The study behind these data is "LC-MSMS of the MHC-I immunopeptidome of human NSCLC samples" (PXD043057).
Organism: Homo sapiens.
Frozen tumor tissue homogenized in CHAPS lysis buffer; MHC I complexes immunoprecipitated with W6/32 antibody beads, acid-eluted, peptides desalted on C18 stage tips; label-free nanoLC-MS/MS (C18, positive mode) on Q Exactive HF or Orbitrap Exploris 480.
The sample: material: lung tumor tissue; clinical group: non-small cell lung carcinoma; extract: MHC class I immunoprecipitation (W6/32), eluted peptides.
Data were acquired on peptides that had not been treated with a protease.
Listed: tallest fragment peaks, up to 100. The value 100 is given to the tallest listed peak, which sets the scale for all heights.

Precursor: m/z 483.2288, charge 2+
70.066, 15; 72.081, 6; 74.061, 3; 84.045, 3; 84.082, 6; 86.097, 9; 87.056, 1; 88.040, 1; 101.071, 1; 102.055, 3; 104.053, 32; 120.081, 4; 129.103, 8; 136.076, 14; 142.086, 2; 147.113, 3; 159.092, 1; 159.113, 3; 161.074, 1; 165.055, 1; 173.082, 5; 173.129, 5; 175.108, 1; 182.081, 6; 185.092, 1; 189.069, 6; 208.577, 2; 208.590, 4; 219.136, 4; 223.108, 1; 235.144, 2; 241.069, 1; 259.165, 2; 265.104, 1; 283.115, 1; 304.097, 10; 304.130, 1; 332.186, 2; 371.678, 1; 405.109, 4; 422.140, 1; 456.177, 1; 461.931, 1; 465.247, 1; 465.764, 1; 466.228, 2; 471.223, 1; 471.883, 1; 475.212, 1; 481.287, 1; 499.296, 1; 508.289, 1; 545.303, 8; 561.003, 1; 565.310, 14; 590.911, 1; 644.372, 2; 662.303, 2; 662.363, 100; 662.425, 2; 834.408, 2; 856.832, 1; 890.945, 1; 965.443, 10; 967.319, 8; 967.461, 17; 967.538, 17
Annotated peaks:
182.081	y1
508.289	y4
565.310	y5
662.363	y6
834.408	y8
189.069	b2
304.097	b3
161.074	a2
481.287	internal-PGARV
70.066	Imm-P
72.081	Imm-V
88.040	Imm-D
104.053	Imm-M
136.076	Imm-Y
Rank 1: MGDPGARVY, 0.99
Theoretical neutral mass: 964.4437 Da
Share of listed intensity explained: 56%
Backbone bonds with an ion: 6 of 8
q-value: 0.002
Taxon: Homo sapiens